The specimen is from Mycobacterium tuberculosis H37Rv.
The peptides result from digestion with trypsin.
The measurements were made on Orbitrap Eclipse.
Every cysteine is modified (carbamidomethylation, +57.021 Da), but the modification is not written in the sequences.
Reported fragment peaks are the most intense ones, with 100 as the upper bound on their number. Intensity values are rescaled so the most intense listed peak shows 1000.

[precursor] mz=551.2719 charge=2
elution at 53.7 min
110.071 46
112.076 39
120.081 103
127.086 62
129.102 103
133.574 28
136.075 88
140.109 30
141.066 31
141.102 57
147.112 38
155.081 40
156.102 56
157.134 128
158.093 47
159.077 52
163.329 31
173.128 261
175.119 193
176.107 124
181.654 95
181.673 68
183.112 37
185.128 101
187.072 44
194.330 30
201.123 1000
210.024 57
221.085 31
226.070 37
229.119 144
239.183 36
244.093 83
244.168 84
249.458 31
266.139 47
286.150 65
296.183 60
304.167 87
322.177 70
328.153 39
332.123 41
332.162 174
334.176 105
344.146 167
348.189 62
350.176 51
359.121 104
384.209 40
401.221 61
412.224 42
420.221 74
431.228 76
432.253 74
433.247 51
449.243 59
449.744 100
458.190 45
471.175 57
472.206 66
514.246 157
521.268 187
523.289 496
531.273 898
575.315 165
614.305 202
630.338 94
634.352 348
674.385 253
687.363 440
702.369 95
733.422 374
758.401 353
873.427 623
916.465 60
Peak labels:
y1 +R 175.119
y4 +PMQ 531.273
y5 +V 630.338
y6 +G 687.363
y7 +A 758.401
y8 +D 873.427
b2 +DI 229.119
b3 +D 344.146
b5 +AG 472.206
y1-NH3 158.093
y2-NH3 286.150
y4-NH3 514.246
a2 201.123
int DA-CO 159.077
int DA 187.072
int DAG 244.093
ID: DIDAGVPMQR [high, 99%]
Precursor mass error: +0.7 ppm
Source protein: Protein Rv1367c (Rv1367c, P9WLZ3)
Measured neutral mass: 1100.529 Da
Order taken from the database: D1-I2, P7-Q9